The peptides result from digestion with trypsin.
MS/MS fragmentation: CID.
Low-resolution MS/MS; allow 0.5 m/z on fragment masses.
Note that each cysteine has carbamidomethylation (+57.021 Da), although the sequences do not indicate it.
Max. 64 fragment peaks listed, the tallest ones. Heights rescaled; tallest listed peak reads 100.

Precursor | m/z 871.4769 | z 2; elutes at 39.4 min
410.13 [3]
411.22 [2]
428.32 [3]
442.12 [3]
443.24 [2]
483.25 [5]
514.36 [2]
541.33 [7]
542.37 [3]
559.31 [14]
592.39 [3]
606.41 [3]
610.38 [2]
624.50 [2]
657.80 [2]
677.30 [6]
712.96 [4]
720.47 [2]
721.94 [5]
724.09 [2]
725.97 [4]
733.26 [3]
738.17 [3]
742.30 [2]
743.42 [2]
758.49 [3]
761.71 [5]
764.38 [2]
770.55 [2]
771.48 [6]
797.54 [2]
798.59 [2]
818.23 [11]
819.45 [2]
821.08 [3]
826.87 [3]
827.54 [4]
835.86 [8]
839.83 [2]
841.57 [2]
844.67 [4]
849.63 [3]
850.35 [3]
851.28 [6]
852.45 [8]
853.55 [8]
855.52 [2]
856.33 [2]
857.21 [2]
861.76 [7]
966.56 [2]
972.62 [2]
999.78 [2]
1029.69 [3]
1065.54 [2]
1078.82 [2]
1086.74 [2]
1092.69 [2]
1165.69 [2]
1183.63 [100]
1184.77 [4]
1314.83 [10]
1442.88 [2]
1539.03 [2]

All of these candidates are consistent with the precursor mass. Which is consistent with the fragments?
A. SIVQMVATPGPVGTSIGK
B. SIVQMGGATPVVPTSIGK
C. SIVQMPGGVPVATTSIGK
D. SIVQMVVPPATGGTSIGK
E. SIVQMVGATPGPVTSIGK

C, peptide SIVQMPGGVPVATTSIGK. Matched b and y ions stand at 13 for A, 11 for B, 20 for C, 13 for D and 15 for E.

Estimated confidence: confident, 99%
Labelled peaks:
410.13 → b4-H2O
428.32 → b4
541.33 → b5-H2O
559.31 → b5
592.39 → y13(2+)
606.41 → y6
657.80 → y14(2+)
677.30 → y7
721.94 → y15(2+)
742.30 → a8
758.49 → y8-H2O
770.55 → b8
771.48 → y16(2+)
852.45 → b9-NH3
855.52 → y9-H2O
966.56 → b10
972.62 → y10
1029.69 → y11
1065.54 → b11
1086.74 → y12
1165.69 → y13-H2O
1183.63 → y13
1184.77 → y13+i
1314.83 → y14